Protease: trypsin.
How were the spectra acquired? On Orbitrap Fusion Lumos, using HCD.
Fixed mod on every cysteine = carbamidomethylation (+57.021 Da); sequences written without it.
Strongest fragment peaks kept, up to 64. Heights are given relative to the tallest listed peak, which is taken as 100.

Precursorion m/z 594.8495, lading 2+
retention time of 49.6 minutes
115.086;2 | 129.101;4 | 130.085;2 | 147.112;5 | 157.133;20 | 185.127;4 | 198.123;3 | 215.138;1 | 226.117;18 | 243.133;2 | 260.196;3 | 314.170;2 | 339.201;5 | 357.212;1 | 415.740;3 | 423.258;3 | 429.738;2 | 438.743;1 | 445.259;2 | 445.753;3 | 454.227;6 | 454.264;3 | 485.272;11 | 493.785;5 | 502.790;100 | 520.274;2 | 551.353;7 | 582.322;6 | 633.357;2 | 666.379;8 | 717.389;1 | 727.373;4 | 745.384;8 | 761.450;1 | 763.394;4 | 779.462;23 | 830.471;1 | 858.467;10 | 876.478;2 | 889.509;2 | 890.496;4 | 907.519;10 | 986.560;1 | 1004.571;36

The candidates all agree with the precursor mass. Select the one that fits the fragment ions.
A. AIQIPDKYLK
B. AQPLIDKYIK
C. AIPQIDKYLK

C, namely AIPQIDKYLK. The counts of b and y ions that match are 8 for A, 6 for B and 11 for C.

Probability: 99%
Annotated peaks: y1 = 147.112, y2 = 260.196, y3 = 423.258, y4 = 551.353, y5 = 666.379, y6 = 779.462, y7 = 907.519, y7++ = 454.264, y8 = 1004.571, y8++ = 502.790, b2 = 185.127, y1-H2O = 129.101, y1-NH3 = 130.085, y6-H2O = 761.450, y7-H2O = 889.509, y7-NH3 = 890.496, y7-H2O++ = 445.259, y7-NH3++ = 445.753, y8-H2O = 986.560, y8-H2O++ = 493.785, a2 = 157.133, int. PQ-CO = 198.123, int. PQ = 226.117, int. IPQ = 339.201, int. IDK = 357.212, int. PQID = 454.227, int. QIDK = 485.272, int. IDKY = 520.274, int. PQIDK = 582.322, int. PQIDKY = 745.384